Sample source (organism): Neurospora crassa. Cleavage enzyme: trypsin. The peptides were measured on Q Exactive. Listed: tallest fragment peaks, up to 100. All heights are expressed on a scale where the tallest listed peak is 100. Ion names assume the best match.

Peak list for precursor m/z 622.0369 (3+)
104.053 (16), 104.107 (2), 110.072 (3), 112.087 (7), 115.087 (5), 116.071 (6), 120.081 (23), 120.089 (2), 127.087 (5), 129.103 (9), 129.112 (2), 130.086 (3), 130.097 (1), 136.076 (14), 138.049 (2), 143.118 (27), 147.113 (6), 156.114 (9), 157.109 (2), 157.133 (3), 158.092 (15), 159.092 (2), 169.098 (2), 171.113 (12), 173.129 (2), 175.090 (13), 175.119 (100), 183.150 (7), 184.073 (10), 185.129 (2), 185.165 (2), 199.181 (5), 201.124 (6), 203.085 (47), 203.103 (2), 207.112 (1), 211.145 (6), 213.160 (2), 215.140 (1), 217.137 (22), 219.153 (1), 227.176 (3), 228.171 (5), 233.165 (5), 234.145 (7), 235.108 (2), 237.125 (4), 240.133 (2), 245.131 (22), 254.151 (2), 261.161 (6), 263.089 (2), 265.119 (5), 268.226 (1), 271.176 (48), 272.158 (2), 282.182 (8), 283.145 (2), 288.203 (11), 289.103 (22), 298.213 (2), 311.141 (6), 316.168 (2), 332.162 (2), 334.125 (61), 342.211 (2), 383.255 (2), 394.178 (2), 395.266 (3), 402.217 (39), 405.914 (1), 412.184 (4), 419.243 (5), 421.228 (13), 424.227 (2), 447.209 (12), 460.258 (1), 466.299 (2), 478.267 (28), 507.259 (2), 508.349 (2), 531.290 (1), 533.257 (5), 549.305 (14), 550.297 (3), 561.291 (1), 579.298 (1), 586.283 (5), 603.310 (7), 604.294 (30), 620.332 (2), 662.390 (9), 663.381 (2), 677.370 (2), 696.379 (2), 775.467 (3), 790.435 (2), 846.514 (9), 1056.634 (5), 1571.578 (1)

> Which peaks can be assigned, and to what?
m/z 120.081: immonium F
m/z 129.103: y1-H2O
m/z 130.086: y1-NH3
m/z 136.076: immonium Y
m/z 143.118: a2
m/z 147.113: y1
m/z 171.113: b2
m/z 234.145: y2
m/z 254.151: b3-H2O
m/z 272.158: b3
m/z 460.258: y4-H2O
m/z 478.267: y4
m/z 531.290: y5-H2O
m/z 549.305: y5
m/z 662.390: y6
m/z 677.370: b6-H2O
m/z 775.467: y7
m/z 846.514: y8
m/z 1056.634: y10

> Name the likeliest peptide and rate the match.
GITYFLLPLALLAPFSK (high, 99%)

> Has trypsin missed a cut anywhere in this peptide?
None were missed.

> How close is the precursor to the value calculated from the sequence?
Theory gives m/z 622.0376; the error is then -1.1 ppm.

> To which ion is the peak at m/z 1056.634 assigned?
The peak at m/z 1056.634 is assigned to y10, which represents the last 10 residues (PLALLAPFSK), charge 1+.

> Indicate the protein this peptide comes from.
RNA-3'-phosphate cyclase (NCU02675, Q7SH54), residues 109 to 125.